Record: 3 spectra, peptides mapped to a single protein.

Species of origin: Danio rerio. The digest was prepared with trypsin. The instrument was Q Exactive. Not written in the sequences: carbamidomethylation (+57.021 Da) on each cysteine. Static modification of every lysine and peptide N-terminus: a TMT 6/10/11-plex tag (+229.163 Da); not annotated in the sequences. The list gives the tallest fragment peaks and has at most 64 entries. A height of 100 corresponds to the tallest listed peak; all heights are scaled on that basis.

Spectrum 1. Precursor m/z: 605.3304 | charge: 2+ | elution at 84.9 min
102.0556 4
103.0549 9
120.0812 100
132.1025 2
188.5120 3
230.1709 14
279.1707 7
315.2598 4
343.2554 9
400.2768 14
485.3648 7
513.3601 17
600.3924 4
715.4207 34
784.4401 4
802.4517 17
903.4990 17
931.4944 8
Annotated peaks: 102.0556 is imm. E | 120.0812 is imm. F | 132.1025 is y1 | 230.1709 is cleaved tag | 279.1707 is y2 | 315.2598 is a1 | 343.2554 is b1 | 400.2768 is b2 | 485.3648 is a3 | 513.3601 is b3 | 600.3924 is b4 | 715.4207 is b5 | 784.4401 is b6-H2O | 802.4517 is b6 | 903.4990 is a7 | 931.4944 is b7
Top hit: LGISDSEFL - confident, 99%

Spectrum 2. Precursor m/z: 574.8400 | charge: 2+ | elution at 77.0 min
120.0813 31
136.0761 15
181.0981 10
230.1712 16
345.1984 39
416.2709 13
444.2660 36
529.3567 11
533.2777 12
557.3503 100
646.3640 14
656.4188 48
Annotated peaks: 136.0761 is imm. Y | 230.1712 is cleaved tag | 345.1984 is b1 | 416.2709 is a2 | 444.2660 is b2 | 529.3567 is a3 | 557.3503 is b3 | 656.4188 is b4
Top hit: DVLVPTIY - probable, 95%

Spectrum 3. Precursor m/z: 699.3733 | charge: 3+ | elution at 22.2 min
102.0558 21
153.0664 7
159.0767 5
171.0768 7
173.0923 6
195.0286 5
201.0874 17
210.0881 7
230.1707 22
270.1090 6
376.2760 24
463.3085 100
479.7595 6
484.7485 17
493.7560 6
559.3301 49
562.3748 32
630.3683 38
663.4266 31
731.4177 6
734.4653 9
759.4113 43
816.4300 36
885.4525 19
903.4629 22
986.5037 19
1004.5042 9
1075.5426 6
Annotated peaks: 102.0558 is imm. E | 159.0767 is int(SA) | 173.0923 is int(TA) | 201.0874 is int(EA) | 230.1707 is cleaved tag | 376.2760 is y1 | 463.3085 is y2 | 559.3301 is b3 | 562.3748 is y3 | 630.3683 is b4 | 663.4266 is y4 | 731.4177 is a5 | 734.4653 is y5 | 759.4113 is b5 | 816.4300 is b6 | 885.4525 is b7-H2O | 903.4629 is b7 | 986.5037 is b8-H2O | 1004.5042 is b8 | 1075.5426 is b9
Top hit: SLEAEGSTAESAATVSK - confident, 99%

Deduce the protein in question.
Fibrinogen alpha chain (fga, B8A5L6).

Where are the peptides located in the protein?
DVLVPTIY (227-234), SLEAEGSTAESAATVSK (256-272), LGISDSEFL (323-331).

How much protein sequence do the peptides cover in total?
5% of the sequence (34 out of 684 residues).